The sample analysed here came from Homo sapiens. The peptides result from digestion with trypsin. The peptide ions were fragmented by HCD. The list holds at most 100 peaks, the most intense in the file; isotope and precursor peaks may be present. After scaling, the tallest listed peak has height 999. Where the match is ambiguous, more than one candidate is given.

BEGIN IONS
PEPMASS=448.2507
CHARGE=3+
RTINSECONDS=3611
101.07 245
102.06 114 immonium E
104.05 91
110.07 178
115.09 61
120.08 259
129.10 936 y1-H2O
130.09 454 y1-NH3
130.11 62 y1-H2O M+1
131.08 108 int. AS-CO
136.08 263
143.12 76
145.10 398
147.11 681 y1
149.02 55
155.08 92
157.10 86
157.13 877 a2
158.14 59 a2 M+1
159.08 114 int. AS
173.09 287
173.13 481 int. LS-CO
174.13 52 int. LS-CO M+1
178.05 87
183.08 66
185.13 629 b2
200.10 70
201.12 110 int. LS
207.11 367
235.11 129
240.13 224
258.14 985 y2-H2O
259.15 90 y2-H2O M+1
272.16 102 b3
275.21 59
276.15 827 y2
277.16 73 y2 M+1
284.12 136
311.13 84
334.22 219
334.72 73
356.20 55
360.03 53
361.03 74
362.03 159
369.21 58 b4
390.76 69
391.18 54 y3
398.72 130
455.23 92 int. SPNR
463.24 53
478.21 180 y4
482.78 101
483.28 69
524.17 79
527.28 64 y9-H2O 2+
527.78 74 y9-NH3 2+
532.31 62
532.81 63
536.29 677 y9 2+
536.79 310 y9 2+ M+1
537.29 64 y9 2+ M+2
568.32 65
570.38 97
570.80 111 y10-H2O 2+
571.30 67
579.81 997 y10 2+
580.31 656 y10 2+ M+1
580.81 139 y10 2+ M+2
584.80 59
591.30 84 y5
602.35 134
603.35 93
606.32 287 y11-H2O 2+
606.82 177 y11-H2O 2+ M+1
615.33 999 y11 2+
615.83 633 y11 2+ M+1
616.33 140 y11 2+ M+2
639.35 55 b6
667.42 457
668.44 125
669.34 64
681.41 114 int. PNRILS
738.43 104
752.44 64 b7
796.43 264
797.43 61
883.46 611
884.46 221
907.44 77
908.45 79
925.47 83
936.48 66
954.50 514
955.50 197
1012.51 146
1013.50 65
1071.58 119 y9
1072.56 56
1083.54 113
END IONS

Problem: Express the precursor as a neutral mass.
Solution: Using (m/z − 1.00728) × 3, the mass is 1341.730 Da.

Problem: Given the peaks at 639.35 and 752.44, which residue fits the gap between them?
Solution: The gap is 113.09, which matches leucine or isoleucine (L/I), residue mass 113.08.

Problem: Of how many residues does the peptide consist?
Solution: 12 residues long.

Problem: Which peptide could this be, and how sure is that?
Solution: IASPNRILSDEK (0.99)

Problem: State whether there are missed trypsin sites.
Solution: 1: after R6.

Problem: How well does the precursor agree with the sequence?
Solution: That is an error of +3.7 ppm, since the calculated m/z is 448.2490.